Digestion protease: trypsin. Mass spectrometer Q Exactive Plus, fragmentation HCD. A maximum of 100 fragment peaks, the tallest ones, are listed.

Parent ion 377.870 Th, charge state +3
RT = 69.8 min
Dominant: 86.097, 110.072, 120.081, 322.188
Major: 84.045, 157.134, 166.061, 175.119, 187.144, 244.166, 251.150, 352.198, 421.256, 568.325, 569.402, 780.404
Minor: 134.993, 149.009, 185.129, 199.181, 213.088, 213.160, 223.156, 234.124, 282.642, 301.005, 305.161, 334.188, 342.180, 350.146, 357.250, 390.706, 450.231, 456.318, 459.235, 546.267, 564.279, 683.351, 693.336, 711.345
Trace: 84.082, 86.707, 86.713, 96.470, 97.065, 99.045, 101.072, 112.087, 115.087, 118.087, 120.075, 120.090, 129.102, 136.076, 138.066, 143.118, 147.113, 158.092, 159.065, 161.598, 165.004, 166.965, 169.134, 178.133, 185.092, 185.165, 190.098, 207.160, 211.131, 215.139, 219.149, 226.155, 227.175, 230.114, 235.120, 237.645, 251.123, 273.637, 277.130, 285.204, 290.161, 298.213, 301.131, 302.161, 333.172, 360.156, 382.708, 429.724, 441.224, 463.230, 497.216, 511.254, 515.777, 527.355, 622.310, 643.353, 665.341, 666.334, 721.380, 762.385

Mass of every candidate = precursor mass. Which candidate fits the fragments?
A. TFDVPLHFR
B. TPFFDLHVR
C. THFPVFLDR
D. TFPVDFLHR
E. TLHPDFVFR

Answer: E (TLHPDFVFR). How many b and y ions does each candidate match? 4 for A, 2 for B, 2 for C, 2 for D and 17 for E.

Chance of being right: 99%
Peaks accounted for: {"322.188": "y2", "120.081": "imm(F)", "86.097": "imm(L/I)", "110.072": "imm(H)", "780.404": "y6", "251.150": "int LH", "421.256": "y3", "352.198": "b3", "175.119": "y1", "187.144": "a2", "568.325": "y4", "683.351": "y5", "711.345": "b6", "564.279": "b5", "459.235": "y7^2+", "390.706": "y6^2+", "334.188": "b3-H2O", "223.156": "int LH-CO", "305.161": "y2-NH3", "342.180": "y5^2+", "213.088": "int PD", "282.642": "b5^2+", "350.146": "int HPD", "450.231": "y7-H2O^2+", "693.336": "b6-H2O", "546.267": "b5-H2O", "158.092": "y1-NH3", "211.131": "y3^2+", "235.120": "int HP", "185.092": "int PD-CO", "665.341": "y5-H2O", "463.230": "int LHPD", "112.087": "imm(R-NH3)", "360.156": "int PDF", "497.216": "int HPDF", "161.598": "y2^2+", "273.637": "b5-H2O^2+", "515.777": "y8^2+", "333.172": "y5-H2O^2+", "215.139": "b2"}